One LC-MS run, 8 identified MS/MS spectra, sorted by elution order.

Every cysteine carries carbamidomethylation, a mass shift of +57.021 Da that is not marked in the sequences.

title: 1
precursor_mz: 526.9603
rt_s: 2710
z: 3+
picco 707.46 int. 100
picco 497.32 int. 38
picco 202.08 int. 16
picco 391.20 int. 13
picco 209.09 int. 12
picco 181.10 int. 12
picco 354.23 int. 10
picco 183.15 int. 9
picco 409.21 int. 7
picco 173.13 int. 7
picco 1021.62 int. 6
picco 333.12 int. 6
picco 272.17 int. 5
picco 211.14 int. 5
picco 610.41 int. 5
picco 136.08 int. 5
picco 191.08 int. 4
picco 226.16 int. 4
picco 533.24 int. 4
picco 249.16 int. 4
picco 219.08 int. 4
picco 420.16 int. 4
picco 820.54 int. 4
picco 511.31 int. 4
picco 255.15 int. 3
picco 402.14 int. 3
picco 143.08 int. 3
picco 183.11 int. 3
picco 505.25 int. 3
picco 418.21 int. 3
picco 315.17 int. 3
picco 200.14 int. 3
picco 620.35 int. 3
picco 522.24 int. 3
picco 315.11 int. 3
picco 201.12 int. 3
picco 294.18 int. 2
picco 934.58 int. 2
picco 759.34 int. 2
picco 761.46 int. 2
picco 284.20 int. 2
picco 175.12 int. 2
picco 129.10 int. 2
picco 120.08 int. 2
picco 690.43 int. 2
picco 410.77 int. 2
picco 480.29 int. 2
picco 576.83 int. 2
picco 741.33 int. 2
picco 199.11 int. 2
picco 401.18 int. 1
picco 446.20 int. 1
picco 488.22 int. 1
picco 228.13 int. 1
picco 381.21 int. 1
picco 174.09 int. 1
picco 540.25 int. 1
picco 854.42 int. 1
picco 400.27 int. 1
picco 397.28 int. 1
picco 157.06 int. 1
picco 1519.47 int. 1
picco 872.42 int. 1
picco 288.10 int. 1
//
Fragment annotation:
173.13: internal LS-CO
174.09: internal SN-CO
175.12: y1
183.11: internal LS-H2O
183.15: internal PL-CO
191.08: internal SM-CO
199.11: a2
200.14: internal NI-CO
201.12: internal LS
202.08: internal SN
209.09: b2-H2O
211.14: internal PL
219.08: internal SM
226.16: internal PK
228.13: internal NI
249.16: y4^2+
255.15: y2-NH3
272.17: y2
315.11: internal MSN-H2O
315.17: internal SNI
333.12: internal MSN
354.23: y6^2+
400.27: y3
409.21: b4-H2O
410.77: y7^2+
420.16: internal SMSN
480.29: y4-NH3
497.32: y4
511.31: y9^2+
540.25: b5-H2O
576.83: y10^2+
610.41: y5
620.35: y11^2+
690.43: y6-NH3
707.46: y6
741.33: b7-H2O
759.34: b7
820.54: y7
854.42: b8-H2O
872.42: b8
934.58: y8
1021.62: y9
Potential peptides:
1. EPLSMSNIPLPKPR [almost certain, 99%]
Chemical formula: C70H119N19O20S; Matched intensity: 81%; Backbone bonds with an ion: 11 of 13; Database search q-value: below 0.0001; Source protein: Large ribosomal subunit protein uL29m (FUG_LOCUS356142, A0A2H3FLD6); Species: Gibberella zeae

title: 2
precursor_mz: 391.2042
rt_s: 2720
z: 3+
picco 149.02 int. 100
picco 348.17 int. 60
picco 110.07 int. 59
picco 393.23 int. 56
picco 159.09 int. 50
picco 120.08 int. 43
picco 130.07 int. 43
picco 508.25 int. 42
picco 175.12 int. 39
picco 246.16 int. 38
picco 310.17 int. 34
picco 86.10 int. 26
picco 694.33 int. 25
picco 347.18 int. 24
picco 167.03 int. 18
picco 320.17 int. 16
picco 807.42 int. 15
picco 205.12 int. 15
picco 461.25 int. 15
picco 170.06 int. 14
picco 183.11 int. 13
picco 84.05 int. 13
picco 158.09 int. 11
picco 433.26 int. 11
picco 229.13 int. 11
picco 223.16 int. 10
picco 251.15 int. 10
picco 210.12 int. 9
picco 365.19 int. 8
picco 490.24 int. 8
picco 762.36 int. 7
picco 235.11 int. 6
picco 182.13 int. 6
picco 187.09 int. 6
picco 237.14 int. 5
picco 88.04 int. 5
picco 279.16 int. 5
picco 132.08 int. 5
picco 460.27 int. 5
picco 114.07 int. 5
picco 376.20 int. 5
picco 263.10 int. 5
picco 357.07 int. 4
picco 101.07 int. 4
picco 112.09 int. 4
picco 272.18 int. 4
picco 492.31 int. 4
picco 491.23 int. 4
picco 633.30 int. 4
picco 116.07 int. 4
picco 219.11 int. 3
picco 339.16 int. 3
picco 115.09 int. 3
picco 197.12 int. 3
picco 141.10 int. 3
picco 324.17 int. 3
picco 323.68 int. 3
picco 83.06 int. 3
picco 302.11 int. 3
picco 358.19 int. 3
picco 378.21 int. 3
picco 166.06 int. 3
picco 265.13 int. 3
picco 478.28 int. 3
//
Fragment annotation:
84.05: imm Q-NH3
86.10: imm L/I
88.04: imm D
101.07: a1
110.07: imm H
112.09: imm R-NH3
120.08: imm F
158.09: y1-NH3
159.09: imm W
175.12: y1
197.12: y3^2+
210.12: b2-H2O
219.11: internal FA
223.16: internal HL-CO
229.13: y2-NH3
235.11: internal DF-CO
237.14: internal VH
246.16: y2
251.15: internal HL
263.10: internal DF
302.11: internal WD
323.68: b5-H2O^2+
324.17: b5-NH3^2+
339.16: y5-NH3^2+
347.18: b3-H2O
348.17: b3-NH3
365.19: b3
376.20: y3-NH3
393.23: y3
460.27: b4-H2O
461.25: b4-NH3
478.28: b4
490.24: y4-H2O
491.23: y4-NH3
508.25: y4
694.33: y5
762.36: b6-NH3
807.42: y6
Potential peptides:
1. QVHLWDFAR [almost certain, 99%]
Chemical formula: C55H78N16O13; Matched intensity: 66%; Backbone bonds with an ion: 6 of 8; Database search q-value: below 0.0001; Source protein: glutamate--tRNA ligase (FUG_LOCUS542030, A0A4U9F0U5); Species: Gibberella zeae

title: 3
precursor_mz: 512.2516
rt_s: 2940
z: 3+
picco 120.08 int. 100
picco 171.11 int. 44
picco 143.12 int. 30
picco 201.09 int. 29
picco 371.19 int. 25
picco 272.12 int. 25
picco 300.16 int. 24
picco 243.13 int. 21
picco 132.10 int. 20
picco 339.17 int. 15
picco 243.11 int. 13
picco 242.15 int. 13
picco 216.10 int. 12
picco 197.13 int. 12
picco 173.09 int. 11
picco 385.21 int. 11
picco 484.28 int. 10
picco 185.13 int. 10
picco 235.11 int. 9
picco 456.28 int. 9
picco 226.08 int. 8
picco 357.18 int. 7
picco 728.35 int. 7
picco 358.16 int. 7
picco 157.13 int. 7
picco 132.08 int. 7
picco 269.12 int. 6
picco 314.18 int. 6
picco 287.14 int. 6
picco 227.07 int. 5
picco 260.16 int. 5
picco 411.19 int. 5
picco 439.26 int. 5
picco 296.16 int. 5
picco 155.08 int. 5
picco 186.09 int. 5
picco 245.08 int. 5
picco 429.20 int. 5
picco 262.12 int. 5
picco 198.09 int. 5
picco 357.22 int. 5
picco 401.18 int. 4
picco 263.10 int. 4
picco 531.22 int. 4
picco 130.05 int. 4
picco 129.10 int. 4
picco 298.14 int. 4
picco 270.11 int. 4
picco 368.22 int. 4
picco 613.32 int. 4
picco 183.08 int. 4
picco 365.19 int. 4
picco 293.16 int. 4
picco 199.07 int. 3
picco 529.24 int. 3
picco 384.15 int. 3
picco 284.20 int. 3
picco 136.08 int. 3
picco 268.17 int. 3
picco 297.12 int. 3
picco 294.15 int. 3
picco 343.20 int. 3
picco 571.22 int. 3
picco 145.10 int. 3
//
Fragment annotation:
120.08: imm F
132.10: y1
143.12: a2
145.10: internal TA-CO
155.08: internal TA-H2O
157.13: internal AL-CO
171.11: b2
173.09: internal TA
183.08: internal AE-H2O
185.13: internal AL
186.09: internal AN
198.09: internal NT-H2O
201.09: internal AE
216.10: internal NT
227.07: internal ED-H2O
235.11: internal DF-CO
242.15: y2-H2O
243.11: internal NQ
243.13: y2-NH3
245.08: internal ED
260.16: y2
262.12: internal FN
263.10: internal DF
269.12: internal NTA-H2O
272.12: internal AEA
287.14: internal NTA
300.16: b3
343.20: a4
357.18: y3-NH3
358.16: internal LED
371.19: b4
385.21: internal AEAL
401.18: internal NTAN
429.20: internal ALED
456.28: a5
484.28: b5
613.32: b6
728.35: b7
Potential peptides:
1. VAEALEDFNTANQL [almost certain, 99%]
Chemical formula: C66H103N17O25; Matched intensity: 80%; Backbone bonds with an ion: 8 of 13; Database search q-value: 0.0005; Source protein: Fructose-bisphosphate aldolase (FUG_LOCUS55383, A0A2H3FZY5); Species: Gibberella zeae

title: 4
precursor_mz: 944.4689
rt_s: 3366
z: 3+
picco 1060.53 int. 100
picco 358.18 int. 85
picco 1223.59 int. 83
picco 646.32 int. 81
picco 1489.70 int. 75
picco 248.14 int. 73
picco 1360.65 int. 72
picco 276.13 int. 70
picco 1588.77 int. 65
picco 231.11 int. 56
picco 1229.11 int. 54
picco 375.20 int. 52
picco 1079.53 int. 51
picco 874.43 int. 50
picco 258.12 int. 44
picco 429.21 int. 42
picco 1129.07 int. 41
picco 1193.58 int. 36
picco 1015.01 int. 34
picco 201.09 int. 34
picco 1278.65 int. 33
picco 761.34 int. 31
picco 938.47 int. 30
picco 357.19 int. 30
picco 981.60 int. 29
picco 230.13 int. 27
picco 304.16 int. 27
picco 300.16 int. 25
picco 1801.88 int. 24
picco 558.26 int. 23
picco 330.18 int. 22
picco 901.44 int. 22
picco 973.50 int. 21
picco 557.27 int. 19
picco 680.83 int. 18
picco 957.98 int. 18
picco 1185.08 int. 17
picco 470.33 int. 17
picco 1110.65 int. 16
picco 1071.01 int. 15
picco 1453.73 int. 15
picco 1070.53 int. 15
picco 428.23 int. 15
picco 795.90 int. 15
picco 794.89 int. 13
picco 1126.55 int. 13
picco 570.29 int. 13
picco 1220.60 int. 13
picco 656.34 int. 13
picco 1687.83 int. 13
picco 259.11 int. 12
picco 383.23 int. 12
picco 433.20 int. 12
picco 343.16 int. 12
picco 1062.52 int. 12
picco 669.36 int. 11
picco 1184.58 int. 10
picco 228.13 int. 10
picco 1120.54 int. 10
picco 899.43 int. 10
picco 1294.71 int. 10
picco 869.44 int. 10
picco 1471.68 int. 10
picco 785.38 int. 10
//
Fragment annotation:
201.09: internal AE
228.13: internal NL
248.14: a2
258.12: b2-H2O
276.13: b2
300.16: internal VAE
304.16: y2
343.16: internal VEN
357.19: b3-H2O
358.18: b3-NH3
375.20: b3
428.23: b4-H2O
429.21: b4-NH3
433.20: y3
557.27: b5-H2O
558.26: b5-NH3
646.32: y5
656.34: b6-H2O
680.83: y11^2+
761.34: y6
785.38: b7-H2O
794.89: y13^2+
795.90: b14-H2O^2+
874.43: y7
899.43: b8-H2O
901.44: y15^2+
938.47: prec-H2O^3+
957.98: y16^2+
973.50: y8
1015.01: y17^2+
1060.53: y9
1070.53: y18-H2O^2+
1071.01: y18-NH3^2+
1079.53: y18^2+
1120.54: y19-NH3^2+
1126.55: b10-H2O
1129.07: y19^2+
1184.58: y20-H2O^2+
1185.08: y20-NH3^2+
1193.58: y20^2+
1223.59: y10
1278.65: y22^2+
1360.65: y11
1453.73: b13-H2O
1471.68: y12-H2O
1489.70: y12
1588.77: y13
1687.83: y14
1801.88: y15
Potential peptides:
1. QFVAEVENLNVVEHYSVLDNVEER [almost certain, 99%]
Chemical formula: C124H191N33O43; Matched intensity: 84%; Backbone bonds with an ion: 20 of 23; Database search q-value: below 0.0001; Source protein: ER membrane protein complex subunit 3 (FUG_LOCUS472491, A0A2H3H399); Species: Gibberella zeae

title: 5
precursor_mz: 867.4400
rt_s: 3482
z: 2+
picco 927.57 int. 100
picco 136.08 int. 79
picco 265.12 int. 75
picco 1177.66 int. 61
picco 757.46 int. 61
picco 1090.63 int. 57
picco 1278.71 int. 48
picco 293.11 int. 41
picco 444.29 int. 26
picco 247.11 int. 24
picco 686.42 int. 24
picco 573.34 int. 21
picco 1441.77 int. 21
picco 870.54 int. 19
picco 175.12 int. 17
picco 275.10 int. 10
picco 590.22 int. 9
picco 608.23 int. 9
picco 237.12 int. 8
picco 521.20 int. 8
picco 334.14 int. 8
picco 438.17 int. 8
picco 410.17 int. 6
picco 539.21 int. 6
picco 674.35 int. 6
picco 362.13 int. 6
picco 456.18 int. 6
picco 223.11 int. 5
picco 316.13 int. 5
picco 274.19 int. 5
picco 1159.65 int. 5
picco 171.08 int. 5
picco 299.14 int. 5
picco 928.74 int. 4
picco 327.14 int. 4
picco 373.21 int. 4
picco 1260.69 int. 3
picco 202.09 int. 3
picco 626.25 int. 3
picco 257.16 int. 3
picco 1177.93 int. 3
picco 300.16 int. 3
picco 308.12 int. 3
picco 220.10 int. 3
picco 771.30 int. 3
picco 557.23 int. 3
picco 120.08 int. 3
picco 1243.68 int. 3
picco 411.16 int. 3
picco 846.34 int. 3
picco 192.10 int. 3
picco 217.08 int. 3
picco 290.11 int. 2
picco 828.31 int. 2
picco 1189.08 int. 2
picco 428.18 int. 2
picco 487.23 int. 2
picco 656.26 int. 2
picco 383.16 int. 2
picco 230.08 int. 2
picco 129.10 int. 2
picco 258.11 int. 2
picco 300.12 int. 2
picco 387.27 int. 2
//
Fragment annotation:
136.08: imm Y
175.12: y1
257.16: y2-NH3
265.12: a2
274.19: y2
275.10: b2-H2O
290.11: internal SYG-H2O
293.11: b2
299.14: internal YY-CO
300.16: internal IEG
308.12: internal SYG
327.14: internal YY
387.27: y3
428.18: a3
438.17: b3-H2O
444.29: y4
456.18: b3
539.21: b4-H2O
557.23: b4
573.34: y5
626.25: b5-H2O
686.42: y6
757.46: y7
846.34: b7-H2O
870.54: y8
927.57: y9
1090.63: y10
1159.65: y11-H2O
1177.66: y11
1260.69: y12-H2O
1278.71: y12
1441.77: y13
Potential peptides:
1. EYYTSYGLAIEGLVR [almost certain, 99%]
Chemical formula: C80H120N18O25; Matched intensity: 83%; Backbone bonds with an ion: 13 of 14; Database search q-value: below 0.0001

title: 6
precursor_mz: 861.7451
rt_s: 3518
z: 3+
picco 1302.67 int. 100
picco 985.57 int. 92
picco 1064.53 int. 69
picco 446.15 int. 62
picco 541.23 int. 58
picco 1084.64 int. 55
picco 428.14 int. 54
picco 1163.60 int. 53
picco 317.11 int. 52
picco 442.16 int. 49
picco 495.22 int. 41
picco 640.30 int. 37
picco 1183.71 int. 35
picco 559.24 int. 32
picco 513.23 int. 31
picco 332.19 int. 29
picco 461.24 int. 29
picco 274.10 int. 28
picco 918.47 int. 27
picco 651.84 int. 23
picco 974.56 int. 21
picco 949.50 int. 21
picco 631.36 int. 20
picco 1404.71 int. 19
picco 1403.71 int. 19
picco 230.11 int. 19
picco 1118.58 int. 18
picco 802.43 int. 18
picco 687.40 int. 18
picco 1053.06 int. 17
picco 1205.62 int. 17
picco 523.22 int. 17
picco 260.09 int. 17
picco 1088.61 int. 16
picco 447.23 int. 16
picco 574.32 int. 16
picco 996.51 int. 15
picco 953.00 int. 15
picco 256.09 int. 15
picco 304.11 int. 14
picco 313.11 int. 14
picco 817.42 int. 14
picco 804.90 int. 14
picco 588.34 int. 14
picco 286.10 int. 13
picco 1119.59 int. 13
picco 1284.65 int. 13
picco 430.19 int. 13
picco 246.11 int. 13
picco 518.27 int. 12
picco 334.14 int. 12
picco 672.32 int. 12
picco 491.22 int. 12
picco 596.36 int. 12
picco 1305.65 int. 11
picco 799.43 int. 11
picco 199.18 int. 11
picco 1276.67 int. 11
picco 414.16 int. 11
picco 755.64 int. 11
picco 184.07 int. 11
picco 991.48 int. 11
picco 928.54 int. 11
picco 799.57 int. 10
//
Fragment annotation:
286.10: b3-H2O
304.11: b3
447.23: y3
518.27: y4
631.36: y5
651.84: y12^2+
817.42: y7
918.47: y8
1118.58: y10
1205.62: y11
1284.65: y12-H2O
1302.67: y12
1403.71: y13
1404.71: y13 isotope
Potential peptides:
1. TSDASNSAFDALTPSSLTADLAHYK [highly likely, 90%]
Chemical formula: C111H171N29O42; Matched intensity: 21%; Backbone bonds with an ion: 10 of 24; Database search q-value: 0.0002; Source protein: Kinetochore protein Sos7 coiled-coil domain-containing protein (FUG_LOCUS636, A0A2H3FQ79); Species: Gibberella zeae

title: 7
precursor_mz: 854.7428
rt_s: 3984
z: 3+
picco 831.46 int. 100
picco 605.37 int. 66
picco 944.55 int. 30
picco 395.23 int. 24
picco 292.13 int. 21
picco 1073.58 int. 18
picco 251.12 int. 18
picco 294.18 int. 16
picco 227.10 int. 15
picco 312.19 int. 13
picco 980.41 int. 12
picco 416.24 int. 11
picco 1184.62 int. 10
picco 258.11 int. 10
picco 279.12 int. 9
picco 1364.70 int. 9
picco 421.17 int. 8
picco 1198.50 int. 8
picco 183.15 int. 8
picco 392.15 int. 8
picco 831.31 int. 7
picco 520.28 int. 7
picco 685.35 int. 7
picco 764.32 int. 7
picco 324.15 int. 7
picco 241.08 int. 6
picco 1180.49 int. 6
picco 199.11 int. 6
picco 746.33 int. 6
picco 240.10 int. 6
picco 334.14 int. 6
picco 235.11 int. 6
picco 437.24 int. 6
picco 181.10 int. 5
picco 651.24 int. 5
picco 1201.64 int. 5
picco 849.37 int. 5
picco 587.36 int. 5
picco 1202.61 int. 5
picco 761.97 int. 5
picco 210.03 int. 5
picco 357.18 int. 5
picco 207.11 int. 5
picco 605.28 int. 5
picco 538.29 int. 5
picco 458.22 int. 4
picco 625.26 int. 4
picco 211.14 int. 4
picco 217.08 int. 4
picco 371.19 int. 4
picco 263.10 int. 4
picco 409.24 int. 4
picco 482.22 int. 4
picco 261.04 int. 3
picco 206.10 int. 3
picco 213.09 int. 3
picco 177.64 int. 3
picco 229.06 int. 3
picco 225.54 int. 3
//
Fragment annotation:
183.15: internal LP-CO
199.11: internal PE-CO
207.11: internal AY-CO
211.14: internal LP
217.08: internal TD
227.10: internal PE
235.11: internal AY
240.10: internal QE-H2O
251.12: a2
258.11: internal QE
263.10: internal DF
279.12: b2
292.13: internal YQ
294.18: y2
312.19: internal PIT
324.15: internal PEP
334.14: internal DFA
357.18: internal DAGL
371.19: internal QEL
392.15: internal FED
395.23: y3
416.24: y7^2+
421.17: internal YQE
437.24: internal LPEP
587.36: y5-H2O
605.37: y5
651.24: b6
685.35: internal PEPITF
764.32: b7
831.46: y7
944.55: y8
980.41: b9
1073.58: y9
1180.49: b11-H2O
1184.62: y10-NH3
1198.50: b11
1201.64: y10
1364.70: y11
Potential peptides:
1. MFEDAGLTDFAYQELPEPITFK [almost certain, 99%]
Chemical formula: C119H172N24O37S; Matched intensity: 84%; Backbone bonds with an ion: 12 of 21; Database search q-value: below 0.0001

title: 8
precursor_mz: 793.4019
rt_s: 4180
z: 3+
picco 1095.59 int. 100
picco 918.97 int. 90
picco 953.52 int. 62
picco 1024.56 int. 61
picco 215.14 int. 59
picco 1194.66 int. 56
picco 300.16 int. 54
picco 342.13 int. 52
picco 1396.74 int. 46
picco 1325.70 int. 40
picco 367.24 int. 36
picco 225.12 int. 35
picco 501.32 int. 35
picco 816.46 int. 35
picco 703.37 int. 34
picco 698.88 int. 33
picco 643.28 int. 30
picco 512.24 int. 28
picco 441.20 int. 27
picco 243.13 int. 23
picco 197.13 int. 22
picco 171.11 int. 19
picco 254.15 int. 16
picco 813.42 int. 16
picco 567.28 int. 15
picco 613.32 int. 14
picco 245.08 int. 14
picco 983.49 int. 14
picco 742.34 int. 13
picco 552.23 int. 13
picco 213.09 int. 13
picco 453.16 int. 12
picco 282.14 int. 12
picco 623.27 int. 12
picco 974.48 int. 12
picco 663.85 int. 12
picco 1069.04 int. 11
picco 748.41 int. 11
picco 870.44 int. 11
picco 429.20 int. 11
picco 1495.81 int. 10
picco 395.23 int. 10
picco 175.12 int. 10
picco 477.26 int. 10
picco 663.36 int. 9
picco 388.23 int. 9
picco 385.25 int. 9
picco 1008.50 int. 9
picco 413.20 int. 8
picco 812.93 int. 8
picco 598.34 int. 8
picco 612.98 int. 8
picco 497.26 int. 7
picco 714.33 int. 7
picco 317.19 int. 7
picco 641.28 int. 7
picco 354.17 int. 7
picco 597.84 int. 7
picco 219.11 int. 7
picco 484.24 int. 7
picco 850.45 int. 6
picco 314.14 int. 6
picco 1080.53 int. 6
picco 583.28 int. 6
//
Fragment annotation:
171.11: internal LG
175.12: y1
213.09: internal PD
215.14: a2
225.12: b2-H2O
243.13: b2
245.08: internal DE
282.14: b3-H2O
300.16: b3
317.19: y3
342.13: internal EPD
388.23: y4
395.23: b4-H2O
441.20: internal PDEV
477.26: y9^2+
501.32: y5
512.24: internal PDEVA
597.84: y12^2+
598.34: y6-H2O
643.28: internal PDEVAM
663.36: y13^2+
663.85: y13^2+ isotope
698.88: y14^2+
703.37: y7
748.41: y15^2+
812.93: y16^2+
816.46: y8
870.44: y17^2+
918.97: y18^2+
953.52: y9
974.48: y19-H2O^2+
983.49: y19^2+
1024.56: y10
1095.59: y11
1194.66: y12
1325.70: y13
1396.74: y14
1495.81: y15
Potential peptides:
1. ELGLEPDEVAMVAAHLSDLAAAR [almost certain, 99%]
Chemical formula: C102H168N28O35S; Matched intensity: 79%; Backbone bonds with an ion: 19 of 22; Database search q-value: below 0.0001; Source protein: Haloacid dehalogenase (FUG_LOCUS35188, A0A2H3G111); Species: Gibberella zeae

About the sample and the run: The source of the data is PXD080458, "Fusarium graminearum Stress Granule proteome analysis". In terms of species, the sample is from Fusarium graminearum. Stress granule-enriched fraction separated by SDS-PAGE; bands excised and trypsin digested; EASY-nLC-1000 with PepMap C18, 90 min gradient; Q Exactive, positive mode, data-dependent top-10 HCD. Proteins were proteolysed with trypsin. The measurements were made on Q Exactive.